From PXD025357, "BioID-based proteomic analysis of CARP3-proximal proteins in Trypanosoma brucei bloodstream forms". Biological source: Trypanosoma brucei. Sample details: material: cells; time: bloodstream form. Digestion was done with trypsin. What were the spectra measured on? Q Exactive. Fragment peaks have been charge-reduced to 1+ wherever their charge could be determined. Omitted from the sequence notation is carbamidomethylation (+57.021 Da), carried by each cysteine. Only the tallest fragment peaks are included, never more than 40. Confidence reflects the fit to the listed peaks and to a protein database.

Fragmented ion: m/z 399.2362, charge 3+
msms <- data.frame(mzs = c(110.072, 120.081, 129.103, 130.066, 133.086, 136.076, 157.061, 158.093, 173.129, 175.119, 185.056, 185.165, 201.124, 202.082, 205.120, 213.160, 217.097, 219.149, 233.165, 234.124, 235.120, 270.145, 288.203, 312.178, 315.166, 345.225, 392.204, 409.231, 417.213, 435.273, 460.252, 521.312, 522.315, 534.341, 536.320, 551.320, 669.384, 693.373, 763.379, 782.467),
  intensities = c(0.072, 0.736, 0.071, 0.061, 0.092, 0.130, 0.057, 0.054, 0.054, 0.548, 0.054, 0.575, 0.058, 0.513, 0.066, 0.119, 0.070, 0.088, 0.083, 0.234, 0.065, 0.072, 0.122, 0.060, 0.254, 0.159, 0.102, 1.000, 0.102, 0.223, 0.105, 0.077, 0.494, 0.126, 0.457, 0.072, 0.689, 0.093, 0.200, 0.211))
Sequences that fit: {"VISNLFLPHR": "confident"}
Molecular formula: C56H90N16O13
Calculated monoisotopic mass: 1194.6873 Da
Share of listed intensity explained: 67%
Taxon: Trypanosoma brucei
Order taken from the database: V1-I2, S3-N4
What each peak is:
mz,ion
409.23,y3
120.08,imm(F)
669.38,y5
185.17,a2
175.12,y1
202.08,int SN
522.32,y4
315.17,int ISN
782.47,y6
213.16,b2
392.20,y3-NH3
110.07,imm(H)
205.12,y3++
235.12,int PH
312.18,y2
201.12,int IS
173.13,int IS-CO
158.09,y1-NH3